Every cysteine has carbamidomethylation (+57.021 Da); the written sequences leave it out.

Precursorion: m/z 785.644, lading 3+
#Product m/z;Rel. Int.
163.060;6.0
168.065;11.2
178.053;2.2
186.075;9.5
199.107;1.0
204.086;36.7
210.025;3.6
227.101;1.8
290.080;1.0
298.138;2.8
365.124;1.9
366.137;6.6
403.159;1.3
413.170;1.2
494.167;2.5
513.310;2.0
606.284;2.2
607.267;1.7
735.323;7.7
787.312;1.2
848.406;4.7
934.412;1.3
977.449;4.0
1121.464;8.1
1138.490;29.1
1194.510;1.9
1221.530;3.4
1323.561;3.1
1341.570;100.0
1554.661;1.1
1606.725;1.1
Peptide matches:
1. FGCEIENN[Glycan:HexNAc2Hex5]R, 0.90
Modifications: an N-glycan of composition HexNAc2Hex5 on N8
Elemental formula: C92H147N17O52S
Theoretical neutral mass: 2353.9102 Da
Matched intensity: 76%
Matched peaks:
* 934.41 = y7
* 365.12 = b3
* 494.17 = b4
* 168.07 = oxonium HexNAc-2H2O
* 186.08 = oxonium HexNAc-H2O
* 204.09 = oxonium HexNAc
* 366.14 = oxonium HexHexNAc
* 1138.49 = Y0
* 1341.57 = Y1
* 290.08 = internal CE

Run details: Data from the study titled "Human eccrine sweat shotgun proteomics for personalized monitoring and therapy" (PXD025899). The sample was prepared from Homo sapiens. The proteins underwent trypsin digestion. MS/MS acquired on Q Exactive Plus. The software merged each recognised isotope cluster into one peak at charge 1.